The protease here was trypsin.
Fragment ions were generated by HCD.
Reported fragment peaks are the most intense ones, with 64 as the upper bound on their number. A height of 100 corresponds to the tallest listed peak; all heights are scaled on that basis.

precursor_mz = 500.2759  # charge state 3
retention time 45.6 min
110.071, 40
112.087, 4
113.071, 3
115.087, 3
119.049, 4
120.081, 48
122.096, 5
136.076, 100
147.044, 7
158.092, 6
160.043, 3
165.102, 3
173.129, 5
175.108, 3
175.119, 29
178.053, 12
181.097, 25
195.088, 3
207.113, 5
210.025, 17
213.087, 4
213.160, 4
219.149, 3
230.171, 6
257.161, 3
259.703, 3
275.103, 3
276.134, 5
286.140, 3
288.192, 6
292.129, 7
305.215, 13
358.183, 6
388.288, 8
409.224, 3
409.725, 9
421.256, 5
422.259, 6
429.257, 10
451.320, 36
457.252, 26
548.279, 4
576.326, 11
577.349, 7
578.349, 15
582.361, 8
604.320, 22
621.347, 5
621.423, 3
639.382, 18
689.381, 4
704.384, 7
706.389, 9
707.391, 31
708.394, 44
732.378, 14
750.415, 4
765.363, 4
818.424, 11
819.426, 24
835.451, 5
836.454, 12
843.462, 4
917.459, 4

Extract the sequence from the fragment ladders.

The precursor is at m/z 500.2759, its charge is 3+, and its neutral mass is 1497.806 Da.

y series, read from the C-terminus, beginning at water plus a proton (19.018):
y1 451.320: +432.302 = K(+304.21)
y2 582.361: +131.041 = M
y3 639.382: +57.021 = G
What is left from the last y ion to MH+: 859.43 = an unassigned stretch

b ladder, starting at 1.007 for a proton, read from the N-terminus:
b 358.183: +357.176 = an unassigned stretch
b 457.252: +99.069 = V
b 604.320: +147.068 = F
b 732.378: +128.058 = Q
b 917.459: +185.081 = tentatively A + N, or G + Q, order unknown
Delta (MH+ - H2O - last b): 563.34 = tentatively K(+304.21) + M, order unknown

From b 732.378, y 639.382 and the neutral mass: 128.06 = Q

That gives (357.176 Da)VFQQGMK(tmtpro); these steps do not settle the rest.

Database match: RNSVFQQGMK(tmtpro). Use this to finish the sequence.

357.176 Da is RNS, whose residues add up to 357.176.
The peptide's calculated mass is 1497.805 Da.

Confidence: very strong
Matched peaks: 451.320 -> y1+ | 582.361 -> y2+ | 639.382 -> y3+ | 358.183 -> b3+ | 457.252 -> b4+ | 604.320 -> b5+ | 732.378 -> b6+ | 917.459 -> b8+ | 750.415 -> y4-NH3+ | 429.257 -> a4+ | 576.326 -> a5+ | 704.384 -> a6+ | 112.087 -> Imm-R-NH3 | 120.081 -> Imm-F | 305.215 -> tag ion